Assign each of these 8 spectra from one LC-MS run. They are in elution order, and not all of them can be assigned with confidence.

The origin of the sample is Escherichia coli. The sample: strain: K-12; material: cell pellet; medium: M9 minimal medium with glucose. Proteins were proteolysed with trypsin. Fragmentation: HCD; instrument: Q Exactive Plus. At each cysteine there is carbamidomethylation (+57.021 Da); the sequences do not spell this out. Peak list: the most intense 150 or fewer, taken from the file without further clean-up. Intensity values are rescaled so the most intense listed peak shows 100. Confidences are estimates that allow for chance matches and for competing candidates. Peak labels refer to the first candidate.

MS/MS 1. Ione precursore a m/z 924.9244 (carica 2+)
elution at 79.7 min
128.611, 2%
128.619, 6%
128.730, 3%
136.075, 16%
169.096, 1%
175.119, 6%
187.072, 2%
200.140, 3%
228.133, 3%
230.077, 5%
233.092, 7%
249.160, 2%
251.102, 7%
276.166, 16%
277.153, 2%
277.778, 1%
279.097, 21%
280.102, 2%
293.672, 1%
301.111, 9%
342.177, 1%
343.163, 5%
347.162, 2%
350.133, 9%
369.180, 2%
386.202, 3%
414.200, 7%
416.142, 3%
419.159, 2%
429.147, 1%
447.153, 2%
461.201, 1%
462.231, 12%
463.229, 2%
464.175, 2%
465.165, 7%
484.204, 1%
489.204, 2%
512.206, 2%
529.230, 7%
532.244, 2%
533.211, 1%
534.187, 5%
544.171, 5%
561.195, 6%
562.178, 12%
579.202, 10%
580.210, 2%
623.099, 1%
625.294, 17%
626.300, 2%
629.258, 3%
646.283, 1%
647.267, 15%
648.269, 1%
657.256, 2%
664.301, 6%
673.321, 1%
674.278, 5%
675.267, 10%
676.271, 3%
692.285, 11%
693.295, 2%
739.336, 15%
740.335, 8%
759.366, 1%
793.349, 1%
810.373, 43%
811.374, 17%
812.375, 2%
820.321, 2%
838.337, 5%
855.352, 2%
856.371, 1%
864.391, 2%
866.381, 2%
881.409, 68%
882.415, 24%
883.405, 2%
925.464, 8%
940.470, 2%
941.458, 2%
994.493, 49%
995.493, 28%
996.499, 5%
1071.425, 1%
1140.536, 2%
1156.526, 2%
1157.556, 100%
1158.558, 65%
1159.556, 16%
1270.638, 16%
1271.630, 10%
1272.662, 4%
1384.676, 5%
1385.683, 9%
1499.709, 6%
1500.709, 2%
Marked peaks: y1 +R (175.119), y2 +T (276.166), y4 +GE (462.231), y5 +Y (625.294), y6 +N (739.336), y7 +A (810.373), y8 +A (881.409), y9 +L (994.493), y10 +Y (1157.556), y11 +I (1270.638), y12 +N (1384.676), y13 +N(+0.98) (1499.709), b2 +YD (279.097), b3 +A (350.133), b4 +N(+0.98) (465.165), b5 +N (579.202), b6 +I (692.285), b7 +Y (855.352), y7-NH3 (793.349), y8-NH3 (864.391), y10-NH3 (1140.536), b4-H2O (447.153), b5-H2O (561.195), b5-NH3 (562.178), b6-H2O (674.278), b6-NH3 (675.267), a2 (251.102), internal DA (187.072), internal NI-CO (200.140), internal NI (228.133), internal N(+0.98)N (230.077), internal IY-CO (249.160), internal IY (277.153), internal AN(+0.98)N (301.111), internal N(+0.98)NI (343.163), internal AN(+0.98)NI (414.200), internal DAN(+0.98)N (416.142), internal NYGE (464.175), immonium Y (136.075), b2 isotope (280.102), b5 isotope (580.210), y5 isotope (626.300), b6-NH3 isotope (676.271), y6 isotope (740.335), y7 isotope (811.374), y7 2nd isotope (812.375), y8 isotope (882.415), y9 isotope (995.493), y9 2nd isotope (996.499), y10 isotope (1158.558), y10 2nd isotope (1159.556), y13 isotope (1500.709)
Peptide matches:
1. YDAN(+0.98)NIYLAANYGETR | moderate
2. YDANN(+0.98)IYLAANYGETR | very weak

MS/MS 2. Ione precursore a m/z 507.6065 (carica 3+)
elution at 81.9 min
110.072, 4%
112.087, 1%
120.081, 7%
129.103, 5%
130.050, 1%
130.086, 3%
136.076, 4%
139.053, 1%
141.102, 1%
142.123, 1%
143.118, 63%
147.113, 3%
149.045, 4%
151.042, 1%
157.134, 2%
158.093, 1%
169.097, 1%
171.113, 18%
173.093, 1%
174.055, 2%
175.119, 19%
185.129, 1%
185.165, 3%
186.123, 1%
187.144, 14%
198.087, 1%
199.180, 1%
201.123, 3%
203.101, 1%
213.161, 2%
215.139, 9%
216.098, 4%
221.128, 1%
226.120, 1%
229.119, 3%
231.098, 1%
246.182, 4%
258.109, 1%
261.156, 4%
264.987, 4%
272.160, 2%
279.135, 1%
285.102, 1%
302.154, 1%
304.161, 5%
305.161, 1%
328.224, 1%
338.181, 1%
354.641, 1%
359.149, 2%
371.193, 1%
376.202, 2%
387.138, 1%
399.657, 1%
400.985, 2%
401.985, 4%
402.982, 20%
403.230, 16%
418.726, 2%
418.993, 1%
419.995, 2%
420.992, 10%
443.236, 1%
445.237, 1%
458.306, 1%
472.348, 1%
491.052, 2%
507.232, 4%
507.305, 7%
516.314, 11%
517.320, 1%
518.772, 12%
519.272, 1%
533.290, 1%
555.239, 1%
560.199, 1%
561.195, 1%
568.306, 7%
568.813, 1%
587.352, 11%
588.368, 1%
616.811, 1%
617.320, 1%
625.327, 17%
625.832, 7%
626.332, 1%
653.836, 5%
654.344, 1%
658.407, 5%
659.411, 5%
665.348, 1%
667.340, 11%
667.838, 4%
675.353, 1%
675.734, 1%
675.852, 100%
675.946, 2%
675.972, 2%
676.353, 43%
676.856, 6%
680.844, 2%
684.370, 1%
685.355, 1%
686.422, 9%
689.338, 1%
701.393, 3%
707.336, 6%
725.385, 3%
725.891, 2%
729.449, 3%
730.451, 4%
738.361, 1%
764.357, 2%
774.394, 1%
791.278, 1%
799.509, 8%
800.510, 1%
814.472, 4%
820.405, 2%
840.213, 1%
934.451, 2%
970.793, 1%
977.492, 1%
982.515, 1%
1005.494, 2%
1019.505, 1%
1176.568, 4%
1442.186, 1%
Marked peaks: y1 +R (175.119), y2 +E (304.161), y3 +V (403.230), y4 +L (516.314), y5 +A (587.352), y6 +N (701.393), y7 +L (814.472), y9++ +AE(+21.98) (518.772), y10++ +V (568.306), y11++ +N (625.327), y12++ +T (675.852), y13++ +V (725.385), b2 +AV (171.113), b3 +T (272.160), b7 (707.336), b9 +LN (934.451), b10 +A (1005.494), y1-NH3 (158.093), y6-NH3 (684.370), y9-NH3 (1019.505), y11-NH3++ (616.811), y12-NH3++ (667.340), a2 (143.118), internal AL-CO (157.134), internal AL (185.129), internal LV-CO (185.165), internal TN-H2O (198.087), internal VT (201.123), internal LV (213.161), internal TN (216.098), internal VE (229.119), immonium R-NH3 (112.087), y2 isotope (305.161), y4 isotope (517.320), y9++ isotope (519.272), y10++ isotope (568.813), y11++ isotope (625.832), y11++ 2nd isotope (626.332), y12-NH3++ isotope (667.838), y12++ isotope (676.353), y12++ 2nd isotope (676.856), y13++ isotope (725.891)
Peptide matches:
1. AVTNVAELNALVER + a sodium ion in place of a proton (+21.982 Da) (site open) | strong

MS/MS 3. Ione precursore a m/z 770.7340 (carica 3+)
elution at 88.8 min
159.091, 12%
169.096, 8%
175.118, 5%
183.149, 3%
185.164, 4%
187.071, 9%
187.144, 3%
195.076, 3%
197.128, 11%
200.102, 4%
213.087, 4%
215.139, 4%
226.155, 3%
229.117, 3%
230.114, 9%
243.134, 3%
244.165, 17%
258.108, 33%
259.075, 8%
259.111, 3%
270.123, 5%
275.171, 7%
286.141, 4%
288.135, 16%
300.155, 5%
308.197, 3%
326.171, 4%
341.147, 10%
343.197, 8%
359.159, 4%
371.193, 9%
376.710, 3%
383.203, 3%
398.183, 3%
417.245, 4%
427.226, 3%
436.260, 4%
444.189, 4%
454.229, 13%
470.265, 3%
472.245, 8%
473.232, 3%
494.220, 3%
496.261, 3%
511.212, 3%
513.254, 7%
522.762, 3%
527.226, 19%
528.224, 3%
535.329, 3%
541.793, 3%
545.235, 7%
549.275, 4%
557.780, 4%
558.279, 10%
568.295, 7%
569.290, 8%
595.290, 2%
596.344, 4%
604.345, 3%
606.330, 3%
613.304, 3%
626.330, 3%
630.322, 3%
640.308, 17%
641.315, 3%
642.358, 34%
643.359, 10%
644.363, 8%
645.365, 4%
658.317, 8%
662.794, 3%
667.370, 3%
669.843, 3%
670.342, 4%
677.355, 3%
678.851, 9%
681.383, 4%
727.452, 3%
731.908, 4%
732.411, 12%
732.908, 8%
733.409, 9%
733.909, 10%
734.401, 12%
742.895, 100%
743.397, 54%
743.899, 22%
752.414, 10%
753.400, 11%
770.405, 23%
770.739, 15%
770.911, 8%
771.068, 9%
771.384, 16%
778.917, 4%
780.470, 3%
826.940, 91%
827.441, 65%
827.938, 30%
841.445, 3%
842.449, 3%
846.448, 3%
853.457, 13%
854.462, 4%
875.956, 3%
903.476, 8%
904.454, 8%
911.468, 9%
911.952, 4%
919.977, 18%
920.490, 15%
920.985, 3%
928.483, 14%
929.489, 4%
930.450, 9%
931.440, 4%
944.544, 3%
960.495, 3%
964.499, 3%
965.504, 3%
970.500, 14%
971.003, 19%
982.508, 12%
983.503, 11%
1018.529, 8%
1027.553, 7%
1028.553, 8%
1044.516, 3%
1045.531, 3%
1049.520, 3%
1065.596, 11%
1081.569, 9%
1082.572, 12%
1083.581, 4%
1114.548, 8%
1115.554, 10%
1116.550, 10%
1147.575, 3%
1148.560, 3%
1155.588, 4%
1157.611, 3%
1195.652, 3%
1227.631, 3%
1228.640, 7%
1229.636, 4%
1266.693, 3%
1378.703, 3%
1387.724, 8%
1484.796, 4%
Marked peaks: y1 +R (175.118), y4 +QQH (568.295), y5 +I (681.383), y6 +A (752.414), y6++ (376.710), y7 +T (853.457), y8 +E (982.508), y9 +V (1081.569), b5 (545.235), b12 (1114.548), b12++ (557.780), b13 +I (1227.631), y8-H2O (964.499), b5-H2O (527.226), b11-H2O++ (513.254), b12-NH3++ (549.275), b5-H2O isotope (528.224), b12++ isotope (558.279), y7 isotope (854.462), y8-H2O isotope (965.504), y8 isotope (983.503), y9 isotope (1082.572), y9 2nd isotope (1083.581), b12 isotope (1115.554), b12 2nd isotope (1116.550), b13 isotope (1228.640), b13 2nd isotope (1229.636)
Peptide matches:
1. DRESGGTGLGLAIVETAIQQHR at M+2 | strong

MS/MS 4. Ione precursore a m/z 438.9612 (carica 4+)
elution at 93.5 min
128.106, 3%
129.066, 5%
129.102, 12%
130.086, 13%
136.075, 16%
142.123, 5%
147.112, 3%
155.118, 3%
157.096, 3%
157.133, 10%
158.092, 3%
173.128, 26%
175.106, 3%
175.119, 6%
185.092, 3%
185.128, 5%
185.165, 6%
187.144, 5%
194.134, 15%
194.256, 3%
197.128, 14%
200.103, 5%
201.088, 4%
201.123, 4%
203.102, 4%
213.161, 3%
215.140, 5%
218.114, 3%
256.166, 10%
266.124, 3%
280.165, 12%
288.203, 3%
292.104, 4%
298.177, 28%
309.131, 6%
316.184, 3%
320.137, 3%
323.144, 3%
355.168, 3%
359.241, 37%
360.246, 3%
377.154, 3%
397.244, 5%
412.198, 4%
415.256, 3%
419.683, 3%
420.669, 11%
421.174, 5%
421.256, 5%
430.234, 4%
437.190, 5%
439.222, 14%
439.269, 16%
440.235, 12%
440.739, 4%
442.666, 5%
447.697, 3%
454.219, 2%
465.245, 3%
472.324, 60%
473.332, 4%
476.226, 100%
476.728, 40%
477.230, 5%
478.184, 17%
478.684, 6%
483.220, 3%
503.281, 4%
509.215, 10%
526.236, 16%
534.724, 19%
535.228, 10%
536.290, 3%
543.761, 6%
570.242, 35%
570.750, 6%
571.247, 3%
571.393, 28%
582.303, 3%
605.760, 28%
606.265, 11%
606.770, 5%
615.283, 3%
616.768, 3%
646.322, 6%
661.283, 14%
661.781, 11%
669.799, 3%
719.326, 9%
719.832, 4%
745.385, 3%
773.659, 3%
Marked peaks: y2 +QA (218.114), y3 +H (355.168), y4 +G (412.198), y5 +N (526.236), y8++ +D(+37.95)YI (478.184), y9++ +I (534.724), y10++ +A (570.242), y11++ +A (605.760), y12++ +Q (669.799), y13++ +V (719.326), b2 +IT (215.140), b3 +T (316.184), b4 +V (415.256), y2-H2O (200.103), y2-NH3 (201.088), y5-NH3 (509.215), y12-NH3++ (661.283), b2-H2O (197.128), b3-H2O (298.177), b4-H2O (397.244), a2 (187.144), internal AAI (256.166), internal NGH (309.131), internal GHQ (323.144), internal TTVQ (430.234), internal NGHQ (437.190), immonium Y (136.075), y8++ isotope (478.684), y9++ isotope (535.228), y11++ isotope (606.265), y11++ 2nd isotope (606.770), y12-NH3++ isotope (661.781), y13++ isotope (719.832)
Peptide matches:
1. ITTVQAAIDYINGHQA + a calcium ion in place of two protons (+37.947 Da) (site open) | strong

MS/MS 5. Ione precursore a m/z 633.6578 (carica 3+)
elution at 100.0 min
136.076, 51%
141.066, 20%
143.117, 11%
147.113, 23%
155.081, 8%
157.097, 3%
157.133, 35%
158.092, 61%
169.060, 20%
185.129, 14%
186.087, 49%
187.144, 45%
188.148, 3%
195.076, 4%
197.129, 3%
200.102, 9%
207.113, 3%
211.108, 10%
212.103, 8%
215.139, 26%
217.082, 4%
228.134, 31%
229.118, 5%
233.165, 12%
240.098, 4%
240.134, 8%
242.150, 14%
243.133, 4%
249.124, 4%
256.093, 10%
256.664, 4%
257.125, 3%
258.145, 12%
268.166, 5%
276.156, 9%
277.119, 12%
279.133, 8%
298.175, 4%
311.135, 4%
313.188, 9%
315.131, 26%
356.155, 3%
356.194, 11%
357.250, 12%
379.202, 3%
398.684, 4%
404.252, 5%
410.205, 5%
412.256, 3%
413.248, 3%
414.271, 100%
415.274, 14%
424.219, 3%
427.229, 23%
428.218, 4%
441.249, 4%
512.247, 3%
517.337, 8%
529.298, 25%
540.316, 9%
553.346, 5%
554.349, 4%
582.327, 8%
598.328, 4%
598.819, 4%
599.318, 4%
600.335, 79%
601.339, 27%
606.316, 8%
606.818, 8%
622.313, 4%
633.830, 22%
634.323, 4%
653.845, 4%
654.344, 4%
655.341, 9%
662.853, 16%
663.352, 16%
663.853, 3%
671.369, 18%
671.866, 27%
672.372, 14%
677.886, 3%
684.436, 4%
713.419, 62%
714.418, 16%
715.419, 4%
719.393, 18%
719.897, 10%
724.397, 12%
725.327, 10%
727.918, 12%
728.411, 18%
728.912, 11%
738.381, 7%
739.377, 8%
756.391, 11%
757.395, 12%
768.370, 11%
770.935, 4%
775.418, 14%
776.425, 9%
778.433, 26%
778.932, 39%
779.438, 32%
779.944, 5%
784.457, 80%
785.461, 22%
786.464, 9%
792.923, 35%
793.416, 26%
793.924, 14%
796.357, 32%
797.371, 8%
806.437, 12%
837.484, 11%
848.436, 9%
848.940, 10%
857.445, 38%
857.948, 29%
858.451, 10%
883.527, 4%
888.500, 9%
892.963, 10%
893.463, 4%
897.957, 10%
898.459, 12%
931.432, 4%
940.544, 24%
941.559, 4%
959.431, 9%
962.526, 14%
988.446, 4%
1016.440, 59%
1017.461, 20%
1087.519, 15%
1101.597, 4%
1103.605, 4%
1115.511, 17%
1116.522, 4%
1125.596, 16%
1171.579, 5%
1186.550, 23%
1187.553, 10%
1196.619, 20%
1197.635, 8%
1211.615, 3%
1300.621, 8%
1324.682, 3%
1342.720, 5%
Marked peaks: -
Peptide matches: no reliable match

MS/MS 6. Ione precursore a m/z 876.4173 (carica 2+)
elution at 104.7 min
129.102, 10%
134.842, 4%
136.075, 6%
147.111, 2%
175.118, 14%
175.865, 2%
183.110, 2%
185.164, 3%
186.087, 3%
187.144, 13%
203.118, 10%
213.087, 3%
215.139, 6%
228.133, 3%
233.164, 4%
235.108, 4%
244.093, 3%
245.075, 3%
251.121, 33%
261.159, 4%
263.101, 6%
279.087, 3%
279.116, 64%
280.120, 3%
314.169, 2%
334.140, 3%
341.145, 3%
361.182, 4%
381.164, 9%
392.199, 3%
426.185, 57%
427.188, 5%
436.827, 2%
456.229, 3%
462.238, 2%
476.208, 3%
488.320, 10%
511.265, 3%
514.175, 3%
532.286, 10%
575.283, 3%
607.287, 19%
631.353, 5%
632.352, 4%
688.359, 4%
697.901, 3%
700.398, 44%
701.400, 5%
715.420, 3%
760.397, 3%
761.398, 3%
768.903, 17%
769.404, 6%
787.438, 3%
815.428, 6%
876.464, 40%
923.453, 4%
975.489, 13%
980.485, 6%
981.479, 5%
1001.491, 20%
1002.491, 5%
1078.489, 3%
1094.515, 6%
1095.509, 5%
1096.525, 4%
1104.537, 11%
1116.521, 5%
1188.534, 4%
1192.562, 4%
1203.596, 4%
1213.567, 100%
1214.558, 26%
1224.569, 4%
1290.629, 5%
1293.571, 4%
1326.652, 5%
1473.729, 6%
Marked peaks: y1 +R (175.118), y3 +GE (361.182), y4 +D (476.208), y5 +V (575.283), y6 +L (688.359), y7 +V (787.438), y9 +GM (975.489), y10 +E (1104.537), y11 +V (1203.596), y12 +S (1290.629), b2 +DF (263.101), b3 +A (334.140), a2 (235.108)
Peptide matches:
1. DFAQSVEGMVLVDGER | strong
Likely interfering peptide: FMFLPDGEDPDTLVR (2+), giving b2 (279.116), b3 (426.185), y4 (488.320), y6 (700.398), y7 (815.428), y9 (1001.491), y11 (1213.567), y12 (1326.652)

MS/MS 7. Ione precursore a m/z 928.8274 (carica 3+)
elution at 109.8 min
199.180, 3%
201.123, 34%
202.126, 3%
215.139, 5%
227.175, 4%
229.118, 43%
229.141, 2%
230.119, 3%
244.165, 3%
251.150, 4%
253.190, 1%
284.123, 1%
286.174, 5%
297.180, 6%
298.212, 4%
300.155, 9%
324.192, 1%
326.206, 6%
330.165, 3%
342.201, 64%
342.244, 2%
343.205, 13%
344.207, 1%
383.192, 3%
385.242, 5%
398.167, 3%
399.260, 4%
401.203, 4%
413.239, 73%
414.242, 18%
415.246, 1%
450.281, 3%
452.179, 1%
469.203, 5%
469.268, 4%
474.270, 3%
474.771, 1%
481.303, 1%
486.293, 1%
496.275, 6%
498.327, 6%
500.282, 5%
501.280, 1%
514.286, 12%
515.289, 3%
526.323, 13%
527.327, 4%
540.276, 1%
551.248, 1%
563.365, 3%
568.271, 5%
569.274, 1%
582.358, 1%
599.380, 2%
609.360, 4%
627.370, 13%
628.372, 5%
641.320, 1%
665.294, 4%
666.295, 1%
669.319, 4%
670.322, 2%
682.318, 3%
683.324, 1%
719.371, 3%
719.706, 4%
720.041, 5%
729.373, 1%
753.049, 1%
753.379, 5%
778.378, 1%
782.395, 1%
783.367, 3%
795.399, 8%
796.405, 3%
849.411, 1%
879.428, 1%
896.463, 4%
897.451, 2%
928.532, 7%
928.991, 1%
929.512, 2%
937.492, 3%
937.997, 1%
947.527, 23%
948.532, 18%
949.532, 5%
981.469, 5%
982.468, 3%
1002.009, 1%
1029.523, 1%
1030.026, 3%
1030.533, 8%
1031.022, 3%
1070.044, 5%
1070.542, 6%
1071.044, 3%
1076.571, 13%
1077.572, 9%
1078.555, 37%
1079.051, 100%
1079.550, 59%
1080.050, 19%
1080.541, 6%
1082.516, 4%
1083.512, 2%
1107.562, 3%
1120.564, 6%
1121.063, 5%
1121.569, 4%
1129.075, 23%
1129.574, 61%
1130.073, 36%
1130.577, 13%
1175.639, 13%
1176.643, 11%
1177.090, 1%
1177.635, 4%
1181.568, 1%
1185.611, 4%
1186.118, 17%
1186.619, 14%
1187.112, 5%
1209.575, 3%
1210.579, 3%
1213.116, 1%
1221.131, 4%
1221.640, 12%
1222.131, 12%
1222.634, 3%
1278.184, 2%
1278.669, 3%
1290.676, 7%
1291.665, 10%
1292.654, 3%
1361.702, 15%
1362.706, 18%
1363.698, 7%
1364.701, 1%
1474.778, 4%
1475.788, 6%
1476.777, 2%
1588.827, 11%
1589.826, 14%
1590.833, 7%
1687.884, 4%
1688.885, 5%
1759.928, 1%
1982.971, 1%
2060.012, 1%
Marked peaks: y3 +FKR (450.281), y4 +L (563.365), y8 (947.527), y8++ (474.270), y9 +E (1076.571), y10 +V (1175.639), y11 +D (1290.676), y12 +A (1361.702), y13 +I (1474.778), y14 +N (1588.827), y15 +V (1687.884), y19++ (1030.026), y20++ +P (1078.555), y21++ +T (1129.075), y22++ +I (1185.611), y23++ +A (1221.131), b2 +DL (229.118), b3 +L (342.201), b4 +A (413.239), b5 +I (526.323), b6 +T (627.370), y20-NH3++ (1070.044), y21-NH3++ (1120.564), b3-H2O (324.192), b6-H2O (609.360), b16-H2O (1589.826), b17-H2O (1688.885), a2 (201.123), a4 (385.242), a5 (498.327), internal LL-CO (199.180), internal IT (215.139), internal LL (227.175), internal PGE (284.123), internal AIT (286.174), internal LLA (298.212), internal IAD (300.155), internal SEL (330.165), internal PGEN (398.167), internal LAIT (399.260), internal ASEL (401.203), internal PGENA (469.203), internal PGENAV (568.271), a2 isotope (202.126), b2 isotope (230.119), b3 isotope (343.205), b3 2nd isotope (344.207), b4 isotope (414.242), b4 2nd isotope (415.246), y8++ isotope (474.771), b5 isotope (527.327), internal PGENAV isotope (569.274), b6 isotope (628.372), y8 isotope (948.532), y8 2nd isotope (949.532), y19++ isotope (1030.533), y20-NH3++ isotope (1070.542), y20-NH3++ 2nd isotope (1071.044), y9 isotope (1077.572), y20++ isotope (1079.051), y20++ 2nd isotope (1079.550), y20++ 3rd isotope (1080.050), y21-NH3++ isotope (1121.063), y21-NH3++ 2nd isotope (1121.569), y21++ isotope (1129.574), y21++ 2nd isotope (1130.073), y21++ 3rd isotope (1130.577), y10 isotope (1176.643), y22++ isotope (1186.118), y22++ 2nd isotope (1186.619), y22++ 3rd isotope (1187.112), y23++ isotope (1221.640), y12 isotope (1362.706), y12 2nd isotope (1363.698), y12 3rd isotope (1364.701), y13 isotope (1475.788), b16-H2O isotope (1590.833)
Peptide matches:
1. DLLAITPGENAVNIADVEPASELFKR at M+2 | weak
2. DLLAITPGENAVN(+0.98)IADVEPASELFKR at M+1 | very weak

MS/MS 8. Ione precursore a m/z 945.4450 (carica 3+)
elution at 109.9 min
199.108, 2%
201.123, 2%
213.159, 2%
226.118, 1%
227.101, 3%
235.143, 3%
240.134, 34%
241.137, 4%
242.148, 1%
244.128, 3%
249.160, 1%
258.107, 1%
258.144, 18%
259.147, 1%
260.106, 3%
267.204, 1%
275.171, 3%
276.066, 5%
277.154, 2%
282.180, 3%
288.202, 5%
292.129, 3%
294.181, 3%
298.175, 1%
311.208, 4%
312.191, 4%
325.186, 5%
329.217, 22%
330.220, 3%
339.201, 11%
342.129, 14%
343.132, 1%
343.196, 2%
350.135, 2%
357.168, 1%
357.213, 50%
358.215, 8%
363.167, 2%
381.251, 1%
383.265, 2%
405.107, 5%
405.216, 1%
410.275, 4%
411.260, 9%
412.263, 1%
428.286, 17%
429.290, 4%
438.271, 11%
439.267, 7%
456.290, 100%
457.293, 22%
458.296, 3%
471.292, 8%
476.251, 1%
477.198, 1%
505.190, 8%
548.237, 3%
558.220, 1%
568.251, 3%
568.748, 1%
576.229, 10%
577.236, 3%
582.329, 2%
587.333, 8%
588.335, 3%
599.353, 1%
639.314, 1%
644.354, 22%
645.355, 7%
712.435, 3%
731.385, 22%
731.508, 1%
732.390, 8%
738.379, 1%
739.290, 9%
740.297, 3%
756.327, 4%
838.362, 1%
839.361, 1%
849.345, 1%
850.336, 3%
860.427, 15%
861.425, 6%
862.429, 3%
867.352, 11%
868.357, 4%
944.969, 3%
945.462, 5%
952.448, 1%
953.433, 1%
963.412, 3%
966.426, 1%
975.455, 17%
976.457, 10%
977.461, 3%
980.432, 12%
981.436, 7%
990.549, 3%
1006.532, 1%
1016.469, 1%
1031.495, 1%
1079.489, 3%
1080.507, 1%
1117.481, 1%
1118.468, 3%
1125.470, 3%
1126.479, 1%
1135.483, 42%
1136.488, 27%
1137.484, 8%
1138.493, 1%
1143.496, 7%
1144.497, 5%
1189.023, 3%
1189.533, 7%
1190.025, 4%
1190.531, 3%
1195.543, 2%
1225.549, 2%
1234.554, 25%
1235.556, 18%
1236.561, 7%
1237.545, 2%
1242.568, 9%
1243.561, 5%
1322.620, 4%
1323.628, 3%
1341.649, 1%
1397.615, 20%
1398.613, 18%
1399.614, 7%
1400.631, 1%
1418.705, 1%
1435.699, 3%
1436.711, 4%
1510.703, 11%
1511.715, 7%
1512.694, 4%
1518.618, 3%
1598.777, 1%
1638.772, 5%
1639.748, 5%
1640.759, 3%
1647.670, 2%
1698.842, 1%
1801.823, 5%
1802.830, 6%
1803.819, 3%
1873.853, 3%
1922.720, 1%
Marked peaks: y2 +LR (288.202), y5 +MPA (587.333), y6 +G (644.354), y7 +S (731.385), y8 +E (860.427), y9 +D (975.455), y10 +C (1135.483), y10++ (568.251), y11 +V (1234.554), y12 +Y (1397.615), y13 +L (1510.703), y14 +Q (1638.772), y15 +Y (1801.823), y20++ (1189.023), b3 +GSL (258.144), b4 +V (357.213), b10 (1031.495), b12 +YQ (1322.620), b13 +L (1435.699), b14 +Y (1598.777), y4-NH3 (439.267), y10-H2O (1117.481), y10-NH3 (1118.468), b3-H2O (240.134), b4-H2O (339.201), b5-H2O (438.271), a4 (329.217), internal PE-CO (199.108), internal SL (201.123), internal LV (213.159), internal PE (227.101), internal QL (242.148), internal LY-CO (249.160), internal VC (260.106), internal CD (276.066), internal LY (277.154), internal PAL (282.180), internal YQ (292.129), internal PED (342.129), internal DYA (350.135), internal AYQ (363.167), internal CDE (405.107), internal YQL (405.216), internal AYQL (476.251), internal PEDY (505.190), internal PEDYA (576.229), internal PEDYAY (739.290), b3-H2O isotope (241.137), b3 isotope (259.147), a4 isotope (330.220), internal PED isotope (343.132), b4 isotope (358.215), y10++ isotope (568.748), internal PEDYA isotope (577.236), y5 isotope (588.335), y6 isotope (645.355), y7 isotope (732.390), internal PEDYAY isotope (740.297), y8 isotope (861.425), y8 2nd isotope (862.429), y9 isotope (976.457), y9 2nd isotope (977.461), y10 isotope (1136.488), y10 2nd isotope (1137.484), y10 3rd isotope (1138.493), y20++ isotope (1189.533), y20++ 2nd isotope (1190.025), y20++ 3rd isotope (1190.531), y11 isotope (1235.556), y11 2nd isotope (1236.561), b12 isotope (1323.628), y12 isotope (1398.613), y12 2nd isotope (1399.614), b13 isotope (1436.711), y13 isotope (1511.715), y15 isotope (1802.830), y15 2nd isotope (1803.819)
Peptide matches:
1. GSLVVPEDYAYQLYVCDESGMPALR at M+2 | very strong